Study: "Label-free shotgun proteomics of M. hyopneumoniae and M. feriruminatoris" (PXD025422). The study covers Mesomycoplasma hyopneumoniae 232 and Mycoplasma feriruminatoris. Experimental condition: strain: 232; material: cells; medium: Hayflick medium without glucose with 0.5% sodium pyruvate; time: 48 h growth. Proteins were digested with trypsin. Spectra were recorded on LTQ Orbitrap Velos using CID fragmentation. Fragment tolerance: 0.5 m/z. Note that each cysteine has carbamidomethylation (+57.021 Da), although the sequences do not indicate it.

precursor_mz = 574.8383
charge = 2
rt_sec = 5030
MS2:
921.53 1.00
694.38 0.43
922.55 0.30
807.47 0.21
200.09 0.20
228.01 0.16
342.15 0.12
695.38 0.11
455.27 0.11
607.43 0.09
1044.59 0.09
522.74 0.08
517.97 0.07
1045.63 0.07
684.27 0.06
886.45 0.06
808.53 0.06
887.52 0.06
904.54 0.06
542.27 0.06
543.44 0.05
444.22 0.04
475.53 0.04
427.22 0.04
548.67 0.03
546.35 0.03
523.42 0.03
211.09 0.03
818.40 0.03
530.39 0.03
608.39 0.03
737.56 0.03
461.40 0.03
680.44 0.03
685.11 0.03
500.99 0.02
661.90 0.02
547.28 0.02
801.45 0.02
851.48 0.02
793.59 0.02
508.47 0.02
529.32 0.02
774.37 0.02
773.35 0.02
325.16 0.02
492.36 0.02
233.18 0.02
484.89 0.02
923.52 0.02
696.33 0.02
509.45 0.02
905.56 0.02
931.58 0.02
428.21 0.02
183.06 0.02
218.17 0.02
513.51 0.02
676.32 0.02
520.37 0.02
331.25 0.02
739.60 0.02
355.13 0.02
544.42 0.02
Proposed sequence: NINISYLLAK, probability 99%
Modified residues: none; Molecular formula: C53H89N13O15; Monoisotopic mass: 1147.6601 Da; Precursor mass error: +1.7 ppm; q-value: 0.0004; Source protein: Tyrosine--tRNA ligase (tyrS, Q601Y5); Protein positions: 138-147; Taxon: Mesomycoplasma hyopneumoniae; Neutral mass: 1147.662 Da
Peak annotations:
- y2, 218.17
- y3, 331.25
- y4, 444.22
- y5, 607.43
- y6, 694.38
- y7, 807.47
- y8, 921.53
- b2, 228.01
- b3, 342.15
- b4, 455.27
- b5, 542.27
- b7, 818.40
- b8, 931.58
- y8-NH3, 904.54
- b2-NH3, 211.09
- b3-NH3, 325.16
- b7-NH3, 801.45
- a2 or y2-H2O, 200.09
- y5 13C, 608.39
- y6 13C, 695.38
- y7 13C, 808.53
- y8-NH3 13C, 905.56
- y8 13C, 922.55